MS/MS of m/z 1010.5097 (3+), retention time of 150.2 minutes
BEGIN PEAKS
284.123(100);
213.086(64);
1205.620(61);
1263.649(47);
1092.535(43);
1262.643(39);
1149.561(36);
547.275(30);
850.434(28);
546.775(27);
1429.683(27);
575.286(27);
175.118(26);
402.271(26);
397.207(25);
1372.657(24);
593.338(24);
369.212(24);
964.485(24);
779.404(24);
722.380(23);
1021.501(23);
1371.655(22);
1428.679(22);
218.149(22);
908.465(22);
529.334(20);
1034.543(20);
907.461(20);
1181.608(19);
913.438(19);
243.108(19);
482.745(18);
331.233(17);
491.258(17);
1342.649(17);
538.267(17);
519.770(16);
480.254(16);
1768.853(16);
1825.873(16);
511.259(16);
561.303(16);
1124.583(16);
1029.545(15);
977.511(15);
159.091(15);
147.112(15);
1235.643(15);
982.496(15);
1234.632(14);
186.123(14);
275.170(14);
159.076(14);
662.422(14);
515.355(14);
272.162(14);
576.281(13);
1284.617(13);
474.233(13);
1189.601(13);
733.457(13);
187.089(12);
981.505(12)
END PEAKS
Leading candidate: TGLAHLE(cam)QNQLPDALSC(cam)FDEAFLALAK - weak; TGLAHLEQNQLPD(cam)ALSC(cam)FDEAFLALAK - very weak; TGLAHLEQNQLPDALSC(cam)FDE(cam)AFLALAK - very weak
Precursor neutral mass: 3028.507 Da
Annotation (first sequence): [(147.112, "y(1)"), (159.076, "b(2)"), (218.149, "y(2)"), (272.162, "b(3)"), (284.123, "int. PDA"), (331.233, "y(3)"), (397.207, "int. LPDA"), (402.271, "y(4)"), (480.254, "b(5)"), (511.259, "b(9)^2"), (515.355, "y(5)"), (575.286, "b(10)^2"), (593.338, "b(6)"), (662.422, "y(6)"), (733.457, "y(7)"), (779.404, "b(7)"), (907.461, "b(8)"), (908.465, "b(8)+i"), (1021.501, "b(9)"), (1124.583, "y(10)"), (1149.561, "b(10)"), (1262.643, "b(11)"), (1263.649, "b(11)+i"), (1284.617, "y(11)"), (1371.655, "y(12)"), (1372.657, "y(12)+i")]

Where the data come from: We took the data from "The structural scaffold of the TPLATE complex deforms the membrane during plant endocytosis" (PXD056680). The sample was sourced from Arabidopsis thaliana. Proteolysis: trypsin.